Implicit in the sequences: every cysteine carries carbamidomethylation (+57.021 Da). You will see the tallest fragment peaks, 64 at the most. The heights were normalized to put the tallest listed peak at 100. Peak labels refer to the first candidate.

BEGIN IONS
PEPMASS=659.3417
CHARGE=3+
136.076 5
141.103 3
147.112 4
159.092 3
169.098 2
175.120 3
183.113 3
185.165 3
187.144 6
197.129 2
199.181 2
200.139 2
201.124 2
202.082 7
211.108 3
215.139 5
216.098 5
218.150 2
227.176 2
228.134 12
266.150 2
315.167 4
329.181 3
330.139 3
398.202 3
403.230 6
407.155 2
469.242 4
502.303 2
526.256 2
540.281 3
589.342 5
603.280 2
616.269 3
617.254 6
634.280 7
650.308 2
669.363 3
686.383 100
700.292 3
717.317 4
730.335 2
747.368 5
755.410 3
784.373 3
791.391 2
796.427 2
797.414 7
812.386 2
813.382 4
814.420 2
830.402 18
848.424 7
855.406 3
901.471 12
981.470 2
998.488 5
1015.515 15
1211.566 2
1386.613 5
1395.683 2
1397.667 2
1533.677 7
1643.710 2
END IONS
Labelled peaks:
  147.112 y(1)
  218.150 y(2)
  403.230 y(4)
  502.303 y(5)
  686.383 y(7)
  901.471 y(9)
  1015.515 y(10)
  228.134 b(2)
  315.167 b(3)
  634.280 b(6)
  747.368 b(7)
  848.424 b(8)
  201.124 y(2)-17
  669.363 y(7)-17
  796.427 y(8)-18
  797.414 y(8)-17
  998.488 y(10)-17
  211.108 b(2)-17
  616.269 b(6)-18
  617.254 b(6)-17
  730.335 b(7)-17
  830.402 b(8)-18
  200.139 a(2)
  187.144 int LT-28
  197.129 int LT-18
  202.082 int NS
  215.139 int LT
  216.098 int SQ
  329.181 int TIN
  330.139 int NSQ
  398.202 int PSVN
  407.155 int SN(deam)GF
  469.242 int PSVNA
  540.281 int PSVNAA
Peptide: INSN(deam)GFLTINSQPSVNAAK
How sure: highly likely, 95%
Modified residues: deamidation on N4
Calculated mass: 1975.0011 Da
Bonds covered: 12 of 18
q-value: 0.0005
Neutral mass: 1975.003 Da

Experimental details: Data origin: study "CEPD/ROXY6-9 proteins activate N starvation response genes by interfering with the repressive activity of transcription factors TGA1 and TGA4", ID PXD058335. Species of origin: Arabidopsis thaliana. Sample conditions: strain: Col-0; material: root; treatment: biotin 150 µM, 1 h; extract: streptavidin pull-down of biotinylated proteins. Proteins were cut into peptides with trypsin. Measured on Q Exactive HF. Multiply charged fragments may be listed at their singly charged m/z, since the data were charge-deconvoluted.